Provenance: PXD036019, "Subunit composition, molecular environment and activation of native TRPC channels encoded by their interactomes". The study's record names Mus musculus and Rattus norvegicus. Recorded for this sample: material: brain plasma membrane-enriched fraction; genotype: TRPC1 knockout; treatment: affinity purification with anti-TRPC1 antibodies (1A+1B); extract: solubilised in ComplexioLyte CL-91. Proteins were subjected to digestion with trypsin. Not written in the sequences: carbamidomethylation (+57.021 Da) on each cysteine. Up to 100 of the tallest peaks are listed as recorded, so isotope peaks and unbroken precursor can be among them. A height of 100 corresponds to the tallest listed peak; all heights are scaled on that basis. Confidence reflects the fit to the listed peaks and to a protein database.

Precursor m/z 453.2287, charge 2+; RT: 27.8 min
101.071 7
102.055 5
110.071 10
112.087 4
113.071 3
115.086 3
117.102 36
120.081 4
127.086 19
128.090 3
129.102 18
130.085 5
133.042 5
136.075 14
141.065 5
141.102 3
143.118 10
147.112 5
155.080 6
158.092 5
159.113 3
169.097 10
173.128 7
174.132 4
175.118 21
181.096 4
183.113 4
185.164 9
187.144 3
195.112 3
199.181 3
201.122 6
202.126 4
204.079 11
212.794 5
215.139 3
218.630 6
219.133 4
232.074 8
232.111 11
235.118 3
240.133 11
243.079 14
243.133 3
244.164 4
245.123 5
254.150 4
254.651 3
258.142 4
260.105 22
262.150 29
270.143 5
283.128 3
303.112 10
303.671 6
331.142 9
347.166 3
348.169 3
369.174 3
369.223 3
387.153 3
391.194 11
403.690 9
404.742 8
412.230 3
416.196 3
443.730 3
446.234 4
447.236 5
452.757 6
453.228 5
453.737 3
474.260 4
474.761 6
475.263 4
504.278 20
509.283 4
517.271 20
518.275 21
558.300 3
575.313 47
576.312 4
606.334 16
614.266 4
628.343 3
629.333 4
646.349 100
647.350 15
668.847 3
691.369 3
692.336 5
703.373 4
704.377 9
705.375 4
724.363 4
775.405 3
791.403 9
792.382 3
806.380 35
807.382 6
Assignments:
175.12  y1
262.15  y2
391.19  y3
504.28  y4
575.31  y5
646.35  y6
806.38  y7
403.69  y7^2+
260.11  b2
331.14  b3
158.09  y1-17
245.12  y2-17
628.34  y6-18
232.11  a2
453.23  precursor^2+
204.08  internal-CA-28
215.14  internal-LE-28
232.07  internal-CA
243.13  internal-LE
303.11  internal-CAA
416.20  internal-CAAL
102.06  Imm-E
112.09  Imm-R-17
133.04  Imm-C(cam)
453.74  precursor^2+ iso1
576.31  y5 iso1
647.35  y6 iso1
807.38  y7 iso1
Top hit: VCAALESR - 0.99
Molecular formula: C36H64N12O13S
Theoretical neutral mass: 904.4437 Da
Intensity explained: 47%
Observed mass: 904.443 Da
Stretches of unproven order: none